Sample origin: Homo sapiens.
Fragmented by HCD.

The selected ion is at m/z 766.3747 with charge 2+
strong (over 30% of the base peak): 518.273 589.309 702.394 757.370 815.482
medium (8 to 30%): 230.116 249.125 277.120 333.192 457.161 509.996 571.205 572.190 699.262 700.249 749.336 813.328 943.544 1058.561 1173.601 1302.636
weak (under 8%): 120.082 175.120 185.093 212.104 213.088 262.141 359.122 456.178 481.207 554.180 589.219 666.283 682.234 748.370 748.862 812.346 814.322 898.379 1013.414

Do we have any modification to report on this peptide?
No modifications to list.

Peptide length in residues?
Peptide length = 14 residues.

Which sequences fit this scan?
#1 QTEDDQLIAGQSAR, probability 99%

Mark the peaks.
y1 (175.12), b2-H2O (212.10), b2-NH3 (213.09), b2 (230.12), y3 (333.19), internal DDQ (359.12), b4-H2O (456.18), b4-NH3 (457.16), y5 (518.27), b5-H2O (571.21), b5-NH3 (572.19), b5 (589.22), y6 (589.31), b6-H2O (699.26), b6-NH3 (700.25), y7 (702.39), prec-H2O^2+ (757.37), b7-H2O (812.35), b7-NH3 (813.33), y8 (815.48), y9 (943.54), y10 (1058.56), y11 (1173.60), y12 (1302.64)

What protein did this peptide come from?
Catenin alpha-1 (CTNNA1, P35221), residues 657 to 670; the same sequence is also encoded elsewhere (other genes: 1).

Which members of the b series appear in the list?
b2 and b5.

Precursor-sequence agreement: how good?
Expected m/z 766.3710; deviation +4.8 ppm.

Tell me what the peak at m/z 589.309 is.
The peak at m/z 589.309 belongs to y6, i.e. the last 6 residues (AGQSAR), charge 1+.